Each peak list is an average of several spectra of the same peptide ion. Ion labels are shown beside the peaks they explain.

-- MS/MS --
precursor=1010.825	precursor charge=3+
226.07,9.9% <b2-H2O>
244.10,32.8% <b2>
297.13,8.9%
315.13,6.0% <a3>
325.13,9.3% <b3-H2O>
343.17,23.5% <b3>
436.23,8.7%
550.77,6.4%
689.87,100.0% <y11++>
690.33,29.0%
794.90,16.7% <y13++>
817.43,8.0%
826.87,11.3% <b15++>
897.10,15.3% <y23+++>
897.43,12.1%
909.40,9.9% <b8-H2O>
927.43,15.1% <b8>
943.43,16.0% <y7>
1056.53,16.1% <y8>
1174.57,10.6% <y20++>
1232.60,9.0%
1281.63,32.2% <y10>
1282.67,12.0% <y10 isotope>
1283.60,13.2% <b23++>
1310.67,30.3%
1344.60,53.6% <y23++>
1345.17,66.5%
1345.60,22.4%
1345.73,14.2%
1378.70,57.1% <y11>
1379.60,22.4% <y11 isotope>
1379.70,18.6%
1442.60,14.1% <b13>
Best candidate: ENVPEDSRPPTGYPLPPQIFNESQYR
Estimated confidence: 0.90
Molecular formula: C135H200N36O44 | Explained intensity: 68% | Bonds covered: 10 of 25 | Order not fixed by the main ion series: E1-N2, P4-D6, S7-R8, P9-Y13, P14-L15, P17-Q18, F20-S23, Q24-R26

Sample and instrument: Biological source: Rattus norvegicus. Fragmentation: CID. MS2 resolution: low (0.5 m/z tolerance).